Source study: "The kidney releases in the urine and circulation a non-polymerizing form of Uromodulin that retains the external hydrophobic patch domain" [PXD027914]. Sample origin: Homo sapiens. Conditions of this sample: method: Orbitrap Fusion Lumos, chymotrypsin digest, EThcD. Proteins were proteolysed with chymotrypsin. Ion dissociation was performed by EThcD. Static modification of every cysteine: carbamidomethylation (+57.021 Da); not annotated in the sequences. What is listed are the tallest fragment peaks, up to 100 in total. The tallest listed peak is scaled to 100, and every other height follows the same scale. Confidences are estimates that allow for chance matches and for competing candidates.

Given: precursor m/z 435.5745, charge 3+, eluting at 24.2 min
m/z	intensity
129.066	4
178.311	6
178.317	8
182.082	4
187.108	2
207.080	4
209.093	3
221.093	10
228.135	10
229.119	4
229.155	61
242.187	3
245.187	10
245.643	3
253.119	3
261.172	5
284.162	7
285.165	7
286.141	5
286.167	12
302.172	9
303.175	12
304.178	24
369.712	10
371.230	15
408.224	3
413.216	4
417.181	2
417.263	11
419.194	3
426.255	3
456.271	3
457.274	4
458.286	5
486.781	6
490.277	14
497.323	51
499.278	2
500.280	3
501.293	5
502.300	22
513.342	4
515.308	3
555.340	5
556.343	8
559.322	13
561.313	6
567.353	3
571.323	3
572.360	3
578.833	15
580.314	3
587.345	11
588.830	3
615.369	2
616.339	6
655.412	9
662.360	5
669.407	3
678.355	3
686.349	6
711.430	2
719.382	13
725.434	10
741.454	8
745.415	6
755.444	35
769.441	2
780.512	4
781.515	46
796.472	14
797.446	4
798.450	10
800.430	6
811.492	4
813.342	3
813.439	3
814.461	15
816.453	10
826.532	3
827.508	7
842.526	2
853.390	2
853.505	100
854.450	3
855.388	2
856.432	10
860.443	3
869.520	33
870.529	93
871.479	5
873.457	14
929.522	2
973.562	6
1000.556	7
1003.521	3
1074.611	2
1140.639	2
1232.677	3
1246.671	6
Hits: {"GASTRATGIPARF": "good, 90%"}
Mods: none; Share of listed intensity explained: 17%; Observed mass: 1303.702 Da
What each peak is: y2-H2O 304.178 | c12^2+ 578.833 | y8-H2O 814.461 | y4 490.277 | c8 719.382 | z5 587.345 | z8 816.453 | c11 1000.556 | z9^2+ 486.781 | z12^2+ 616.339 | c6 561.313 | z9+H 973.562 | z7 745.415 | c7 662.360 | b2 129.066 | b9^2+ 408.224 | y11-NH3^2+ 580.314 | z12+H 1232.677 | y11^2+ 588.830 | y4^2+ 245.643 | z10+H 1074.611 | c10 929.522